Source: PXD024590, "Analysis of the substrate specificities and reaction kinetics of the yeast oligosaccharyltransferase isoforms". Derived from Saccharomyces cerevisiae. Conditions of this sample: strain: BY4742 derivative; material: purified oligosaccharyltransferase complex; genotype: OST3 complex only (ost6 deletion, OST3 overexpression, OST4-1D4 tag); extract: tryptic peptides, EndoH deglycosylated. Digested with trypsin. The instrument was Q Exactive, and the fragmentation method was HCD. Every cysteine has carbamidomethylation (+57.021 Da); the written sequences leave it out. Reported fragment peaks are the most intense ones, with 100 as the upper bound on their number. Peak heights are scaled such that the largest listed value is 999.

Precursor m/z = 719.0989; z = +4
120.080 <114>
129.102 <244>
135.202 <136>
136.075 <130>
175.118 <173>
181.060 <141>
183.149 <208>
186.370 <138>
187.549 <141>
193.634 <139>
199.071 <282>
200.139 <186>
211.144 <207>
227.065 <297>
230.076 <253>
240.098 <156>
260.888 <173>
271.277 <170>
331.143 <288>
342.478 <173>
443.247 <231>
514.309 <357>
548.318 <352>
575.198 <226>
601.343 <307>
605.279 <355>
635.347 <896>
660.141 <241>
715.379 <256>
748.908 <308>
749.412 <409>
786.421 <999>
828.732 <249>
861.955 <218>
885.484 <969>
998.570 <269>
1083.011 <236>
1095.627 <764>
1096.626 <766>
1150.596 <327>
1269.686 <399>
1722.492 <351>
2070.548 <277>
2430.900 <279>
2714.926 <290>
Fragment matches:
175.118  y1
514.309  y4
601.343  y5
715.379  y6
786.421  y7
885.484  y8
443.247  y8^2
998.570  y9
1095.627  y10
548.318  y10^2
1269.686  y12
635.347  y12^2
748.908  y14^2
575.198  b5
227.065  b2-H2O
183.149  internal PI-CO
211.144  internal PI
230.076  internal DN
749.412  y14^2 13C
1096.626  y10 13C
Rank 1: EDDNTPAGHAGNPTNISSPIVANSPNKR, probability 90%
Modified residues: none
Molecular formula: C118H189N39O45
Monoisotopic mass: 2872.3700 Da
Share of listed intensity explained: 61%
Neutral mass: 2872.366 Da